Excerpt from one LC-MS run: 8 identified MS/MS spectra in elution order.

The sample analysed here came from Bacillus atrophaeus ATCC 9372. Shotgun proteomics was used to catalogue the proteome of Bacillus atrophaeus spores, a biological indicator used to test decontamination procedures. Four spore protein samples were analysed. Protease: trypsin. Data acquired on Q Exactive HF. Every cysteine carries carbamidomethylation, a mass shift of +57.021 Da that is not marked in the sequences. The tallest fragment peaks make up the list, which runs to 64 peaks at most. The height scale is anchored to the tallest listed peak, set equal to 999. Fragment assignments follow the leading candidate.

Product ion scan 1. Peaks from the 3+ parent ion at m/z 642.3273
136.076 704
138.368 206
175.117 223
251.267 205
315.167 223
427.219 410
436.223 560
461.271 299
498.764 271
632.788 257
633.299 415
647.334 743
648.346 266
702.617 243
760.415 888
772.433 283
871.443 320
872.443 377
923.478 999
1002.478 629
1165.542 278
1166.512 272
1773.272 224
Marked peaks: imm(Y) (136.076) | y3-H2O (315.167) | b8-H2O(2+) (427.219) | b8(2+) (436.223) | y4 (461.271) | y6 (647.334) | y7 (760.415) | b8 (871.443) | y8 (923.478) | b9 (1002.478) | b10 (1165.542)
Matches:
* KGGHIYNTMYIADKEGK	0.90
Organism: Bacillus atrophaeus

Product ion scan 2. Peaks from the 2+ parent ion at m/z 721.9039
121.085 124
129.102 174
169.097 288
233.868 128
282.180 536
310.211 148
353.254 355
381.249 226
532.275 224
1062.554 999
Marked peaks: y1-H2O (129.102) | b2 (169.097) | b3 (282.180) | internal PLV (310.211) | a4 (353.254) | b4 (381.249) | y6 (532.275) | y11 (1062.554)
Matches:
* APLVPAAYKGPSSGK	0.90
Organism: Bacillus atrophaeus

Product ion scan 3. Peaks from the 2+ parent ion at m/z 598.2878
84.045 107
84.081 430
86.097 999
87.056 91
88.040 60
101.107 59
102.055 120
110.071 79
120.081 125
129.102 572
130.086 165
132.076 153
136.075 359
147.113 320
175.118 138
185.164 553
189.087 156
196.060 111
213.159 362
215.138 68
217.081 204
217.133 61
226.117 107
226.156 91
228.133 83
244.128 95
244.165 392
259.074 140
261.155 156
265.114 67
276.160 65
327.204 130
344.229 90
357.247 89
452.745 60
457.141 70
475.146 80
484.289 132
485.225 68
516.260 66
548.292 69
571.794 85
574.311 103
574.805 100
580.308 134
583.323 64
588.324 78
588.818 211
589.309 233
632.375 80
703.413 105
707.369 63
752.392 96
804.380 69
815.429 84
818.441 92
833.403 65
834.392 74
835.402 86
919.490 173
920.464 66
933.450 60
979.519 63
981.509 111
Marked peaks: imm(E-H2O) (84.045) | imm(K-NH3) (84.081) | imm(L/I) (86.097) | imm(D) (88.040) | imm(K) (101.107) | a1 (102.055) | imm(F) (120.081) | y1-H2O (129.102) | y1-NH3 (130.086) | y1 (147.113) | y2-H2O (226.156) | y2 (244.165) | b2-H2O (259.074) | y3 (357.247) | b4-H2O (475.146) | y5 (632.375) | y6 (703.413) | y7 (818.441) | y8 (919.490)
Matches:
* EM[Oxidation]TDAFQLPK	0.99
Organism: Bacillus atrophaeus

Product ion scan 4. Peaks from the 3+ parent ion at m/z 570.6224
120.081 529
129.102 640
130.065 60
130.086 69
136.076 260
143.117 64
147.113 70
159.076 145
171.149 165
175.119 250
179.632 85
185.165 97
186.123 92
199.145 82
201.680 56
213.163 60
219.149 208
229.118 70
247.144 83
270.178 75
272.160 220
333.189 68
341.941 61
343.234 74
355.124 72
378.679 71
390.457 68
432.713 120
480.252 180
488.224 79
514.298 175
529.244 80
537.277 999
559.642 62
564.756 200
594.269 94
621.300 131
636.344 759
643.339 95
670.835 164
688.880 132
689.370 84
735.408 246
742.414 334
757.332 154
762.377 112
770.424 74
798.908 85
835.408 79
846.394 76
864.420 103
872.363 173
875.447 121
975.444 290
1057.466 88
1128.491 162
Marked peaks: imm(F) (120.081) | y1 (175.119) | y3 (333.189) | y4 (480.252) | b9(2+) (488.224) | b10-NH3(2+) (529.244) | y5 (537.277) | y6 (636.344) | y7 (735.408) | b8 (846.394) | b9 (975.444) | b10-NH3 (1057.466)
Matches:
* M[Oxidation]KVALDDGEVVGFSAR	0.90
Organism: Bacillus atrophaeus

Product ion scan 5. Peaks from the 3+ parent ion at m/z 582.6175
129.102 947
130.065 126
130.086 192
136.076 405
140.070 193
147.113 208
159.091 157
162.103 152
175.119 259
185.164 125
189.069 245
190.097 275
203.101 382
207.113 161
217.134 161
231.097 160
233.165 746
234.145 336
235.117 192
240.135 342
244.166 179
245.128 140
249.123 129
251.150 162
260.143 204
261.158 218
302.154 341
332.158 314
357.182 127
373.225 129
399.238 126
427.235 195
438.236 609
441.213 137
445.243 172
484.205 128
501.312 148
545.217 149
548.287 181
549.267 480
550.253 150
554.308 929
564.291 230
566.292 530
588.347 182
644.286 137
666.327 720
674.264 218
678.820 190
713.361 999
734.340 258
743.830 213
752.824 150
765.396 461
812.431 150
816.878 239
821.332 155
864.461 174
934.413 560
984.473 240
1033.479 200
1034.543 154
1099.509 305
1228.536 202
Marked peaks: y1-H2O (129.102) | y1-NH3 (130.086) | y1 (147.113) | a2 (233.165) | y2 (234.145) | b2 (261.158) | y6(2+) (357.182) | y4 (438.236) | y5-H2O (548.287) | y5-NH3 (549.267) | y10(2+) (550.253) | y5 (566.292) | y12(2+) (678.820) | y6 (713.361) | y13-H2O(2+) (734.340) | y7 (812.431) | y14(2+) (816.878) | b8 (934.413) | y9 (984.473) | b9 (1033.479) | y10 (1099.509) | y11 (1228.536)
Matches:
* LFEKEDGDVFQGFSK	0.99
Organism: Bacillus atrophaeus

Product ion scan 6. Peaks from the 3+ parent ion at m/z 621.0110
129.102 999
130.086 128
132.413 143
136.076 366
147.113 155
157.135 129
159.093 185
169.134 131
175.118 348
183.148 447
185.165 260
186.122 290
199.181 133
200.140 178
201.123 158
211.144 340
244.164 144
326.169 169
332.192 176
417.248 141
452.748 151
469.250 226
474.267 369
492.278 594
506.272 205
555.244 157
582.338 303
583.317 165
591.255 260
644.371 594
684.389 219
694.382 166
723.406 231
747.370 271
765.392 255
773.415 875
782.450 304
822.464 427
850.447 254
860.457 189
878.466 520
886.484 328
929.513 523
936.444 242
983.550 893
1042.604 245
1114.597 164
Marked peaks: y1 (175.118) | internal PL-CO (183.148) | internal PL (211.144) | y3 (417.248) | y4 (474.267) | y9(2+) (492.278) | b5 (506.272) | y6 (644.371) | b14(2+) (694.382) | b8-H2O (747.370) | b8 (765.392) | y7 (773.415) | b9-H2O (860.457) | b9 (878.466) | y9 (983.550)
Matches:
* SHPLATTGLPLEGIGIER	0.99
Organism: Bacillus atrophaeus

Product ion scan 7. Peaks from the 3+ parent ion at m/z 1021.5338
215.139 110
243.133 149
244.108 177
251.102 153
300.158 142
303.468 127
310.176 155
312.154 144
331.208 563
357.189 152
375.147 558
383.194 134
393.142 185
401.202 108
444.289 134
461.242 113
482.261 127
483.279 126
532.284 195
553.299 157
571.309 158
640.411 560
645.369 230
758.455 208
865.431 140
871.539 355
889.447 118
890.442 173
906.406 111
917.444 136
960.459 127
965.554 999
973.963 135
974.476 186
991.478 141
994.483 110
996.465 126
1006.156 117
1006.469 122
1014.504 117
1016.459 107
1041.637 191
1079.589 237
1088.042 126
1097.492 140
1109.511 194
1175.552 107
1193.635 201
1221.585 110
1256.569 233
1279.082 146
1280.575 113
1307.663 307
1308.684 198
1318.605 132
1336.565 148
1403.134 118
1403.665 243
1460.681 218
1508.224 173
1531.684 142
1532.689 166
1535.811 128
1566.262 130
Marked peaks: a2 (215.139) | b2 (243.133) | b3-H2O (312.154) | y3 (331.208) | b4-H2O (383.194) | b4 (401.202) | y4 (444.289) | y9(2+) (483.279) | b6-H2O (553.299) | b6 (571.309) | y6 (640.411) | y9 (965.554) | b10 (1014.504) | y10 (1079.589) | y11 (1193.635) | y12 (1307.663) | y14 (1535.811)
Matches:
* ELSALGINTDFGPVLDINNNPNNPVIGVR	0.90
Organism: Bacillus atrophaeus

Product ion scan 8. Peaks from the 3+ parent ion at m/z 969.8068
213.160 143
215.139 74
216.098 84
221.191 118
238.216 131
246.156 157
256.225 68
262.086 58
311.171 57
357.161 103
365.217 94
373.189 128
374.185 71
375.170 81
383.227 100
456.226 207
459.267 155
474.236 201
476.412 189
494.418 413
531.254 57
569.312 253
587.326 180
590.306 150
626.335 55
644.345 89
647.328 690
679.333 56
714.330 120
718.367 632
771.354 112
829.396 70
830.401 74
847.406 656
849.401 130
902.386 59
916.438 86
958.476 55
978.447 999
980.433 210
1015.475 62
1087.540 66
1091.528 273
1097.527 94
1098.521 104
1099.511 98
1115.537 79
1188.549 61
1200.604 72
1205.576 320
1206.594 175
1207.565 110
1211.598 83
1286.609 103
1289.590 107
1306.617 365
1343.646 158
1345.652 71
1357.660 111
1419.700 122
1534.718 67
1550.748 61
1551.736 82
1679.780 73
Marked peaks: b2 (213.160) | internal TI (215.139) | internal TN (216.098) | y2 (246.156) | internal CT (262.086) | internal CTI-H2O (357.161) | b3 (373.189) | internal CTI (375.170) | b4-H2O (456.226) | y4 (459.267) | b4 (474.236) | b5-H2O (569.312) | b5 (587.326) | y5 (590.306) | b6-H2O (626.335) | b6 (644.345) | y6 (647.328) | y7 (718.367) | y8-H2O (829.396) | y8-H2O 13C (830.401) | y8 (847.406) | y9 (978.447) | a11 (1087.540) | y10 (1091.528) | b11-H2O (1097.527) | b11 (1115.537) | y11-NH3 (1188.549) | y11 (1205.576) | y12-NH3 (1289.590) | y12 (1306.617) | b13 (1357.660) | y13 (1419.700) | y14 (1550.748) | y15 (1679.780)
Matches:
* IVCTIGPASESIEMLTNLMEAGMNVAR	0.99
Organism: Bacillus atrophaeus